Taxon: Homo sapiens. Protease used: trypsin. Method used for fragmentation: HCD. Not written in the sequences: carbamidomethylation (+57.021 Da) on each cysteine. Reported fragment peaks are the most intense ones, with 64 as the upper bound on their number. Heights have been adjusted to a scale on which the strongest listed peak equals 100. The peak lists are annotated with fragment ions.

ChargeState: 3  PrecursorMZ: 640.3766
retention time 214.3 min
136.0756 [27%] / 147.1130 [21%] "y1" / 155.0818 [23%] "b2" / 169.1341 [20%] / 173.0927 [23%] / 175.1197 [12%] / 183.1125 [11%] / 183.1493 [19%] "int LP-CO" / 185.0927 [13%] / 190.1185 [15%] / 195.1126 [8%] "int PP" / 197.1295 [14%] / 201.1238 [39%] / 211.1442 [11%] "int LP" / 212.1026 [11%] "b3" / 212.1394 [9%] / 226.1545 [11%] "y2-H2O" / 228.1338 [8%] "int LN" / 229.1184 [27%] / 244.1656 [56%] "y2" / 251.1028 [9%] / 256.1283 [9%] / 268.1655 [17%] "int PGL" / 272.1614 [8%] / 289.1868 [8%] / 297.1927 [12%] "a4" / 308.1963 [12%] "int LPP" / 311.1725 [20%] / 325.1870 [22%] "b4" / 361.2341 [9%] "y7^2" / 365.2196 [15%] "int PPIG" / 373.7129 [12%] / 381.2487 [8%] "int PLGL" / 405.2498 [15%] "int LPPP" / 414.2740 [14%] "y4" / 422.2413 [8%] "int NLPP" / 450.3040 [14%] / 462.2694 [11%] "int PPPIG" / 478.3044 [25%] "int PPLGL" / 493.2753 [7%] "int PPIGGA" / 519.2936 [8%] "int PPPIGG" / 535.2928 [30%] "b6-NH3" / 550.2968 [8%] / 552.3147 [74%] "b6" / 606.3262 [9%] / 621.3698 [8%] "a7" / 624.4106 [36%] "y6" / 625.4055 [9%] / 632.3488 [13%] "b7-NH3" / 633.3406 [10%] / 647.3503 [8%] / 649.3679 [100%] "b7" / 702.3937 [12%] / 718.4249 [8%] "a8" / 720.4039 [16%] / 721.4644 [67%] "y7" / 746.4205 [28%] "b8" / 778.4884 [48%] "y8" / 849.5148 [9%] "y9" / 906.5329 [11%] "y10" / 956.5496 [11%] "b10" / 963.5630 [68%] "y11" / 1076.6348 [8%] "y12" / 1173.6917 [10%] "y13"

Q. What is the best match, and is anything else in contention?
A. GPGLNLPPPIGGAGPPLGLPK
Match probability: 99%

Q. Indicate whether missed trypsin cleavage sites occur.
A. Zero.

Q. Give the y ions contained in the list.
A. y1, y2, y4, y6, y7, y8, y9, y10, y11, y12 and y13.

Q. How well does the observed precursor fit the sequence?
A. Error +2.1 ppm vs. calculated m/z 640.3753.